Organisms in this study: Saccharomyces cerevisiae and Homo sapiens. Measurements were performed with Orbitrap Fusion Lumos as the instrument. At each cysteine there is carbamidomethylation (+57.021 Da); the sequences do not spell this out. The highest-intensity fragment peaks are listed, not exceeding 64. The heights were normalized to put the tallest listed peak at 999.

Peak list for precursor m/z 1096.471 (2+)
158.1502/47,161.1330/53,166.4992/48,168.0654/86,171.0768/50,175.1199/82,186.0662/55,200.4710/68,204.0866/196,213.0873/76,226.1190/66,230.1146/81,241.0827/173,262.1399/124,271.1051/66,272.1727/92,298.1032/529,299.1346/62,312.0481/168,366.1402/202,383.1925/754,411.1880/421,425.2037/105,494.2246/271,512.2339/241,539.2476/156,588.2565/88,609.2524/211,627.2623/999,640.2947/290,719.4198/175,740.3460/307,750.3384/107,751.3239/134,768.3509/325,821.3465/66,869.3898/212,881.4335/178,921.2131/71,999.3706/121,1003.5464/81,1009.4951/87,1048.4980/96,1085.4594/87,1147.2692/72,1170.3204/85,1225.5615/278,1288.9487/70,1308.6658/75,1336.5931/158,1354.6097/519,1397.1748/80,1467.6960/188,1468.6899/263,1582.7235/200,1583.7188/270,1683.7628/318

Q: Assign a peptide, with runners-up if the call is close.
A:
1. [Acetyl]-S[Phospho]EGITDIEESQIQTNYDK	99%

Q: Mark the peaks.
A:
int QT	230.11
b2-H3PO4	241.08
y2	262.14
b3-H3PO4	298.10
b4-H3PO4	411.19
y3	425.20
b5-H3PO4	512.23
y4	539.25
b6-H3PO4	627.26
y5	640.29
b7-H3PO4	740.35
y6-H2O	750.34
y6-NH3	751.32
y6	768.35
b8-H3PO4	869.39
y7	881.43
y8	1009.50
b10-H3PO4	1085.46
y10	1225.56
y11-H2O	1336.59
y11	1354.61
y12	1467.70
y12 iso1	1468.69
y13	1582.72
y13 iso1	1583.72
y14	1683.76

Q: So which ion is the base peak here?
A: Identity of m/z 627.2623: b6-H3PO4 - the first 6 residues (SEGITD), charge 1+ after loss of phosphoric acid.